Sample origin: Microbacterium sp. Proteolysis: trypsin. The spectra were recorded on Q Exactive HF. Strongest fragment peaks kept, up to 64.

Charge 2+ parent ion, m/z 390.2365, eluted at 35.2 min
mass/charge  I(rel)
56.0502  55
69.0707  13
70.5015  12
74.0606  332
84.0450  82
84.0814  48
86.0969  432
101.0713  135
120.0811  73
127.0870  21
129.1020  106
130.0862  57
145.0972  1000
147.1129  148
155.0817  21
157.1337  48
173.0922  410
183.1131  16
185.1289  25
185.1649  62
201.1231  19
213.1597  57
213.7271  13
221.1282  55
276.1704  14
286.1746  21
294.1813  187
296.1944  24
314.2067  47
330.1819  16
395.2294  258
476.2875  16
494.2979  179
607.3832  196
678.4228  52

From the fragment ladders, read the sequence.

The 2+ precursor ion, m/z 390.2365, has neutral mass 778.458 Da.

For the y series, read from the C-terminus and start from water plus a proton (19.018):
y1 147.1129: +128.0951 = K
y2 294.1813: +147.0684 = F
y3 395.2294: +101.0481 = T
y4 494.2979: +99.0685 = V
y5 607.3832: +113.0853 = L/I
y6 678.4228: +71.0396 = A
Spacing between the final y ion and MH+: 101.04 = T

The b-ion series, read from the N-terminus, with a start of 1.007 (one proton):
b2 173.0922: +172.0849 = a gap that could be A + T
b3 286.1746: +113.0824 = L/I

The peptide assignment is TAIVTFK, for which the calculated mass is 778.459 Da. Caveat: nothing in these steps tells L from I.

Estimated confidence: 99%
Ions assigned: 74.0606 a1, 84.0814 imm K-NH3, 86.0969 imm L/I, 120.0811 imm F, 129.1020 y1-H2O, 130.0862 y1-NH3, 145.0972 a2, 147.1129 y1, 155.0817 b2-H2O, 157.1337 int AI-CO, 173.0922 b2, 183.1131 int VT-H2O, 185.1289 int AI, 185.1649 int IV-CO, 201.1231 int VT, 213.1597 int IV, 276.1704 y2-H2O, 286.1746 b3, 294.1813 y2, 296.1944 int IVT-H2O, 314.2067 int IVT, 395.2294 y3, 476.2875 y4-H2O, 494.2979 y4, 607.3832 y5, 678.4228 y6